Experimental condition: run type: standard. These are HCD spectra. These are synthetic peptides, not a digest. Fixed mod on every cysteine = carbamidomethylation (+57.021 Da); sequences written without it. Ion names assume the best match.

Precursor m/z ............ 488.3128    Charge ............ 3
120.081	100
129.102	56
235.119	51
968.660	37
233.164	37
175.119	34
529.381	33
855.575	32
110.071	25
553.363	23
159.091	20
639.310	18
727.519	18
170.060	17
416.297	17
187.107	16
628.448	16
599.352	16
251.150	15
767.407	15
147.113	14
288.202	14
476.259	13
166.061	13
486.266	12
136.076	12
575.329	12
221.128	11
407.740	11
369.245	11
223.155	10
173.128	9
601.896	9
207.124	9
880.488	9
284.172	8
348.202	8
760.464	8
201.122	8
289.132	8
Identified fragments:
imm. H: 110.071
imm. F: 120.081
y1: 175.119
int(PH-CO): 207.124
int(HL-CO): 223.155
a2: 233.164
int(PH): 235.119
int(HL): 251.150
y2: 288.202
int(PHL): 348.202
y9+++: 369.245
y3: 416.297
int(PHLQ): 476.259
y4: 529.381
y9++: 553.363
int(PHLQV): 575.329
y10++: 601.896
y5: 628.448
y6: 727.519
y7: 855.575
y8: 968.660
Candidates, best first:
  LFPHLQVVIKLR: high, 99%
PTMs: none | Monoisotopic mass: 1461.9184 Da | Share of listed intensity explained: 65% | Bond coverage: 10 of 11 | Measured neutral mass: 1461.917 Da